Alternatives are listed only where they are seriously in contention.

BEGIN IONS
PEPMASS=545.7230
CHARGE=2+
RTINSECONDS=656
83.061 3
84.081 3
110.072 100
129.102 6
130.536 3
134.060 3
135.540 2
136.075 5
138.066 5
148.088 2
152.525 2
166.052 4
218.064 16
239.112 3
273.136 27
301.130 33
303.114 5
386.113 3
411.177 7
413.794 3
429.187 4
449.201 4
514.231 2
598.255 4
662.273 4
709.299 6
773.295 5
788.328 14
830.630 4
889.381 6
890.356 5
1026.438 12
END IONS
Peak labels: y1 +M(ox) at 166.052, y2 +H at 303.114, b2 +HY at 301.130, b3 +Q at 429.187, b7 at 788.328, y2-CH4SO at 239.112, y6-CH4SO at 598.255, y7-NH3 at 773.295, y8-CH4SO at 889.381, b3-H2O at 411.177, a2 at 273.136, H immonium at 110.072, Y immonium at 136.075
Potential peptides:
* HYQTGSNHM(ox) (high)
Modifications: oxidation on M9; Chemical formula: C44H63N15O16S; Bonds covered: 4 of 8; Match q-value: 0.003; From protein: Solute carrier family 35 member B1 (SLC35B1, P78383); Location: 196-204; Taxon: Homo sapiens; Order not fixed by the main ion series: H1-Y2, T4-N7

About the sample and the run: This sample is of Homo sapiens origin. Sample conditions: extract: MHC class I immunoprecipitated peptides. Measurement was carried out with no protease digestion. Source instrument: orbitrap.